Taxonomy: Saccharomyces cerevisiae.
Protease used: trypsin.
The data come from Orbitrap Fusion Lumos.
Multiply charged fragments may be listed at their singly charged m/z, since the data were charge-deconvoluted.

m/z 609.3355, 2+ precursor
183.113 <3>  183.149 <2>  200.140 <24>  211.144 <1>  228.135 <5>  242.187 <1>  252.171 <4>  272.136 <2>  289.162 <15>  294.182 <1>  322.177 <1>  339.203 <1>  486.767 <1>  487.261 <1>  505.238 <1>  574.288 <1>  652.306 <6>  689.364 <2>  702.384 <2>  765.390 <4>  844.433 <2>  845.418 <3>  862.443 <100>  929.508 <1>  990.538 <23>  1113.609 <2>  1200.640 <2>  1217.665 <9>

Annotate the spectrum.
y2 = 289.162; y4 = 505.238; y5 = 652.306; y6 = 765.390; y7 = 862.443; y8 = 990.538; b2 = 228.135; b8 = 929.508; y2-NH3 = 272.136; y7-H2O = 844.433; y7-NH3 = 845.418; y8-H2O 2+ = 486.767; y8-NH3 2+ = 487.261; b3-NH3 = 339.203; a2 = 200.140; prec = 1217.665; internal PI-CO = 183.149; internal PI = 211.144; internal IK = 242.187; internal PIFTD = 574.288

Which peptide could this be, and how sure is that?
1) NIKPIFTDNR | high, 99%

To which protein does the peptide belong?
Acetyl-CoA carboxylase (ACC1, Q00955), residues 1309 to 1318.

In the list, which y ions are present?
y2, y4, y5, y6, y7 and y8.

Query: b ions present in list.
b2 and b8.